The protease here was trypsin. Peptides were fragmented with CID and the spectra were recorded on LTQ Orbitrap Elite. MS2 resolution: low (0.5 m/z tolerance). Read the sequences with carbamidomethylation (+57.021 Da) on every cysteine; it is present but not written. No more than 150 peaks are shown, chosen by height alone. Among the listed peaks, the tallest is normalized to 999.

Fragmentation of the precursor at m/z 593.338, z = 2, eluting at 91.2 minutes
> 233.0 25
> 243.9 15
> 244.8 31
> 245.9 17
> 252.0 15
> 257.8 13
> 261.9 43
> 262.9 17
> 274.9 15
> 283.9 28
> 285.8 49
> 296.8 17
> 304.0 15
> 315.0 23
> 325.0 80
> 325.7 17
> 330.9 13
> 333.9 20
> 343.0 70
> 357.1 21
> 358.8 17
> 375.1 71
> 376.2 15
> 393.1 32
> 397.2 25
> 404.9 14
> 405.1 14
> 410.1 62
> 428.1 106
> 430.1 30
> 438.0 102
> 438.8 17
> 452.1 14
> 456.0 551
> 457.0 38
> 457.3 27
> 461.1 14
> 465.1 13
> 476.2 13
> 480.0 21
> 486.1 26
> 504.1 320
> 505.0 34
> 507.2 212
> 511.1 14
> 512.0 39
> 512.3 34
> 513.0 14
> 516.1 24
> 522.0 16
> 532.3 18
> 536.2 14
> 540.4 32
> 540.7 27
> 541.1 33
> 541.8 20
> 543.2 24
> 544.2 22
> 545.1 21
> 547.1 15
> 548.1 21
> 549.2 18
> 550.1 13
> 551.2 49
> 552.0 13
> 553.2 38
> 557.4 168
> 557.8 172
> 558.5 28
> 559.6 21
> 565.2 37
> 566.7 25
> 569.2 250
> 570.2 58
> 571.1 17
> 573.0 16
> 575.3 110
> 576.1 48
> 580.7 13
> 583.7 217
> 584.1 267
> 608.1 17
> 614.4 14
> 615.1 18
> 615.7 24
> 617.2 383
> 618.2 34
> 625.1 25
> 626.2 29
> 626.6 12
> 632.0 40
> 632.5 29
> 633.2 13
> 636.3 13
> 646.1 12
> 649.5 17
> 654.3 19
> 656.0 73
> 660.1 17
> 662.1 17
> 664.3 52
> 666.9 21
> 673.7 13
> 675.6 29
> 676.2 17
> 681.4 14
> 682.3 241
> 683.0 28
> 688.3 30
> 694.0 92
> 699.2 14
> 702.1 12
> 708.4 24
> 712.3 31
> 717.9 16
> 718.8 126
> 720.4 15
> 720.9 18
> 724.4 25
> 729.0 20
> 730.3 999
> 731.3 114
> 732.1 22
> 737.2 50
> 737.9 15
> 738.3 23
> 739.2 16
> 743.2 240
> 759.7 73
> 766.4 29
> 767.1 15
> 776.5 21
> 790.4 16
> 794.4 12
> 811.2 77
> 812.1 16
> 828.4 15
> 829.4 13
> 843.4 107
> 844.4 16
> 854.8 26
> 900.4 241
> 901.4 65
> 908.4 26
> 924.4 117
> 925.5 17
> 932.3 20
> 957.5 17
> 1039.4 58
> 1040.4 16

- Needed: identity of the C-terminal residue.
  That is lysine (K).

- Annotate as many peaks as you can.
  315.0  a4
325.0  b4-18
343.0  b4
375.1  y3
376.2  y3 iso1
428.1  a5
438.0  b5-18
456.0  b5
457.0  b5 iso1
486.1  y4-18
504.1  y4
505.0  y4 iso1
507.2  y9^2+
551.2  b6-18
552.0  b6-18 iso1
569.2  b6
570.2  b6 iso1
584.1  precursor-18^2+
617.2  y5
618.2  y5 iso1
664.3  b7-18
682.3  b7
712.3  y6-18
730.3  y6
731.3  y6 iso1
811.2  b8
812.1  b8 iso1
843.4  y7
844.4  y7 iso1
900.4  y8
901.4  y8 iso1
924.4  b9
925.5  b9 iso1
1039.4  b10
1040.4  b10 iso1

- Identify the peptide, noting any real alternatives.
  GDLGILLELDK
Probability correct: 0.99
Close rivals: none